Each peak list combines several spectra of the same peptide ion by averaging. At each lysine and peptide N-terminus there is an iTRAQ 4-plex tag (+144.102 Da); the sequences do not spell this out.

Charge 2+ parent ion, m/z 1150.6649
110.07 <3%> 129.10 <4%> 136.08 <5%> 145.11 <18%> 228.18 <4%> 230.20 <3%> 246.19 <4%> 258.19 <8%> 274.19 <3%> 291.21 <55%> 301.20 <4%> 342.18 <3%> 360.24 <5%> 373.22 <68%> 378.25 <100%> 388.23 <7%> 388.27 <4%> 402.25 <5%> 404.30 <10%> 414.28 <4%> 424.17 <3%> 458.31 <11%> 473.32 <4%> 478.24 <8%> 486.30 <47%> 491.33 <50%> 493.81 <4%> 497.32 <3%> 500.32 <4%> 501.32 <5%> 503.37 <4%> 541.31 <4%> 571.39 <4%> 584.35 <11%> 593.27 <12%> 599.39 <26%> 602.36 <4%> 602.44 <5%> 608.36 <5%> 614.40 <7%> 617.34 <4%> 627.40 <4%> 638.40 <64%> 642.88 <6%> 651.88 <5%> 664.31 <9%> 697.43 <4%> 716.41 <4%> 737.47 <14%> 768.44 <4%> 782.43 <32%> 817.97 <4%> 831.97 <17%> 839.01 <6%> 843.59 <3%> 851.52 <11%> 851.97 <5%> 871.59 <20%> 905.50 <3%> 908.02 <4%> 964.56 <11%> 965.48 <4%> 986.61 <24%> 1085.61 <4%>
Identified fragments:
m/z 145.11: tag ion
m/z 230.20: a1
m/z 258.19: b1
m/z 274.19: y1-NH3
m/z 291.21: y1
m/z 360.24: y2-H2O
m/z 373.22: b2
m/z 378.25: y2
m/z 388.23: KD internal
m/z 458.31: a3
m/z 473.32: y3-H2O
m/z 486.30: b3
m/z 491.33: y3
m/z 501.32: IKD internal
m/z 571.39: a4
m/z 599.39: b4
m/z 602.36: IKDT internal
m/z 608.36: b8²⁺
m/z 614.40: DIIK internal
m/z 617.34: KDTQ internal
m/z 638.40: y4
m/z 642.88: b9-H2O²⁺
m/z 651.88: b9²⁺
m/z 716.41: b10-H2O²⁺
m/z 737.47: y5
m/z 782.43: b11²⁺
m/z 831.97: b12²⁺
m/z 843.59: a5
m/z 851.52: y6
m/z 871.59: b5
m/z 905.50: b13²⁺
m/z 908.02: y13²⁺
m/z 964.56: y14²⁺
m/z 986.61: b6
m/z 1085.61: y8
Rank 1: IDIIKDTQSFNVFLSK (high)
Molecular formula: C98[13C]9H174N23[15N]3O29
Theoretical neutral mass: 2299.3153 Da
Intensity explained: 82%
Stretches of unproven order: T7-Q8

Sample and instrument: Taxon: Plasmodium falciparum. Fragmented using HCD.